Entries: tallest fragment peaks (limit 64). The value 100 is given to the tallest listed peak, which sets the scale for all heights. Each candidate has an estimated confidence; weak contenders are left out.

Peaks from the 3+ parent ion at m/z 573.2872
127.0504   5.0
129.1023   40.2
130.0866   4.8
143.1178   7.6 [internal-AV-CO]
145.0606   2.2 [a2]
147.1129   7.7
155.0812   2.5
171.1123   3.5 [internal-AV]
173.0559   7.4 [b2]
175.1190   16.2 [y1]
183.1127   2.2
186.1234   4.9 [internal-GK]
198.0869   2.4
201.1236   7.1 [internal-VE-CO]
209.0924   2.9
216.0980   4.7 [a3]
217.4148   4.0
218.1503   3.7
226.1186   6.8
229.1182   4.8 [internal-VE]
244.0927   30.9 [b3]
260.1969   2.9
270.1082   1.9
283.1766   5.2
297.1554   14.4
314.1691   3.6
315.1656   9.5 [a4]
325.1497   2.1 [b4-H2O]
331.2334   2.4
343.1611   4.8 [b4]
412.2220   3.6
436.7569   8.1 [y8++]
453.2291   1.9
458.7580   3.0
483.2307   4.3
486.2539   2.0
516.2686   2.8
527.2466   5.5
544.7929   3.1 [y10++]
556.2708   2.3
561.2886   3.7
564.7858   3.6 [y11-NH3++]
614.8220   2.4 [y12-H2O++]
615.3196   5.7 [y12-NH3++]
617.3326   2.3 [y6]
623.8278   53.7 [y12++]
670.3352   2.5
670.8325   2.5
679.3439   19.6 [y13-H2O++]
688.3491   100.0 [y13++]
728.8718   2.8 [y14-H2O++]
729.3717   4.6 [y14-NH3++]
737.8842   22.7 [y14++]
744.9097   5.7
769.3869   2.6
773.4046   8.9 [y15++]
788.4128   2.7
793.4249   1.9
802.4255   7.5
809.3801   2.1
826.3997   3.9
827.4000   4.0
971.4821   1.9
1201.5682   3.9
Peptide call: GDAVETGSEVRAAGKDR
Conf.: very high
Modified residues: none | Precursor mass error: +0.4 ppm | Cleavages seen: 8 of 16 | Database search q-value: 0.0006 | Protein: A-kinase anchoring protein 17A (Akap17a, A0AAA9WW07) | Protein positions: 604-620 | Order taken from the database: G1-D2, T6-G7, S8-E9, V10-R11, A12-D16

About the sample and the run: This one is from Mus musculus. Conditions of this sample: strain: NRAS-mutated mouse melanoma cells; material: cultured melanoma cells; medium: HAM F-12 with 10% fetal bovine serum; extract: anti-ARAF immunoprecipitation, on-bead tryptic digest. Protease: trypsin. Measured on Q Exactive HF-X (HCD).